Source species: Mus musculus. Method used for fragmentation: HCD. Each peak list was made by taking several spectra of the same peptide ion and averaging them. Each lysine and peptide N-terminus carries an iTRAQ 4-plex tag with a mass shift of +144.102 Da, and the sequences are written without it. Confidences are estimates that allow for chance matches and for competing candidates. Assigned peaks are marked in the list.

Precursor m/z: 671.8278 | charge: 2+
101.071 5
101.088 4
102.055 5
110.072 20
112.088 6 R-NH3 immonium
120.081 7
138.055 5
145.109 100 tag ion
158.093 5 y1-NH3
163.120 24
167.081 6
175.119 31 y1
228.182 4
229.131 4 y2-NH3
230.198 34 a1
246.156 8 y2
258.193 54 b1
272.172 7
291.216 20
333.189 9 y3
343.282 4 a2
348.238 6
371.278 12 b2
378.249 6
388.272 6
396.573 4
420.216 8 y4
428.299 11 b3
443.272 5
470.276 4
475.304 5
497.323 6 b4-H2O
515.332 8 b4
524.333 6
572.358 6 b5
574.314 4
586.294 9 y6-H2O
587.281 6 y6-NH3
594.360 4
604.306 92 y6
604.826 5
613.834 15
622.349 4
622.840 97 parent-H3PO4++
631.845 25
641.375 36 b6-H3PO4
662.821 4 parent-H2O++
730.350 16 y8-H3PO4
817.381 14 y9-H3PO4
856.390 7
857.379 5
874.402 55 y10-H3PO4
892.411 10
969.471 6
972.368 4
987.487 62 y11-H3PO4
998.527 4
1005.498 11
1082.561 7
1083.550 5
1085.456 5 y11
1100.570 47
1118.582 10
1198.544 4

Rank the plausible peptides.
* LLGSGS[Phospho]PSSSAR | 0.99

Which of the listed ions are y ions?
y1, y2, y3, y4, y6 and y11.

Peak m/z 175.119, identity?
m/z 175.119: y1, the last residue (R), charge 1+.